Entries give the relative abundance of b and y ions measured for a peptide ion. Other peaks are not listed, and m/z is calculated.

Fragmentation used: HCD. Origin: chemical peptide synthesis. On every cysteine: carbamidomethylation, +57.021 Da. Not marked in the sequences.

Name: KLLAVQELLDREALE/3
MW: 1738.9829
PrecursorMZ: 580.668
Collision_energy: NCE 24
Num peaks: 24
148.060 54 y1
261.145 24 y2
327.221 5 b6++
355.270 2 b3
391.742 10 b7++
423.222 4 y7++
426.307 4 b4
448.284 8 b8++
479.764 3 y8++
504.826 2 b9++
525.376 9 b5
608.314 2 y10++
617.325 3 y5
640.390 6 b11++
653.434 5 b6
704.912 16 b12++
732.352 23 y6
740.430 100 b13++
782.477 25 b7
796.972 91 b14++
845.436 26 y7
895.561 10 b8
958.520 4 y8
1087.563 3 y9

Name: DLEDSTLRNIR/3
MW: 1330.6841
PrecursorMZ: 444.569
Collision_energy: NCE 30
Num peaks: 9
175.119 6 y1
229.118 6 b2
336.219 1 y5++
386.743 2 y6++
402.246 2 y3
430.259 31 y7++
487.773 31 y8++
552.294 100 y9++
608.836 3 y10++

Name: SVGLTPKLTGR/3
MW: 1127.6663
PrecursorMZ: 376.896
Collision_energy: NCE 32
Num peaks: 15
175.119 9 y1
187.108 16 b2
232.140 4 y2
244.129 2 b3
287.687 10 y5++
333.188 17 y3
336.214 64 y6++
386.737 19 y7++
446.272 50 y4
471.790 23 y9++
521.324 2 y10++
555.314 1 b6
574.367 28 y5
671.420 100 y6
772.468 14 y7

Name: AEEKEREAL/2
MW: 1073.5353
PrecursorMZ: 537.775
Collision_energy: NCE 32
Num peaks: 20
132.102 14 y1
201.087 68 b2
203.139 6 y2
330.130 6 b3
372.188 10 b6++
373.214 17 y6++
436.709 24 b7++
437.735 47 y7++
458.225 24 b4
472.228 25 b8++
488.283 26 y4
502.256 22 y8++
587.267 3 b5
617.325 63 y5
743.368 18 b6
745.420 72 y6
872.411 8 b7
874.463 100 y7
943.448 6 b8
1003.505 9 y8

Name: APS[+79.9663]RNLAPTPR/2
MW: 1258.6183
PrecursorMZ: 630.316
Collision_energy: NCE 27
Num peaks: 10
175.119 6 y1
272.172 19 y2
462.772 35 y8++
470.272 27 y4
541.309 23 y5
546.271 100 y9++
719.324 8 b6
768.436 12 y7
790.361 14 b7
988.461 7 b9

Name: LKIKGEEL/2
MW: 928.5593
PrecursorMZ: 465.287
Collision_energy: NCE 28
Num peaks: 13
132.102 22 y1
242.186 27 b2
261.145 4 y2
355.270 6 b3
399.740 18 b7++
408.745 34 y7++
447.209 3 y4
483.365 3 b4
575.304 18 y5
669.429 6 b6
688.388 100 y6
798.472 26 b7
816.483 25 y7

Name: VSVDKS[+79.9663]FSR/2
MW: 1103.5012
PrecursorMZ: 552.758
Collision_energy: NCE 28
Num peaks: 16
175.119 14 y1
187.108 34 b2
262.151 8 y2
286.176 2 b3
352.660 4 y5++
401.203 15 b4
409.219 15 y3
410.173 10 y6++
459.708 51 y7++
503.224 100 y8++
529.298 6 b5
576.218 14 y4
704.313 11 y5
819.340 28 y6
918.408 19 y7
1005.440 12 y8

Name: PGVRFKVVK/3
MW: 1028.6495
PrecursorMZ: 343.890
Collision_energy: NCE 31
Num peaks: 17
147.113 98 y1
155.081 13 b2
173.128 3 y3++
205.629 3 b4++
246.181 36 y2
254.150 2 b3
343.211 43 b6++
345.250 7 y3
392.745 51 b7++
410.251 6 b4
438.295 9 y7++
442.279 13 b8++
466.806 100 y8++
557.319 4 b5
620.413 4 y5
685.414 48 b6
784.483 15 b7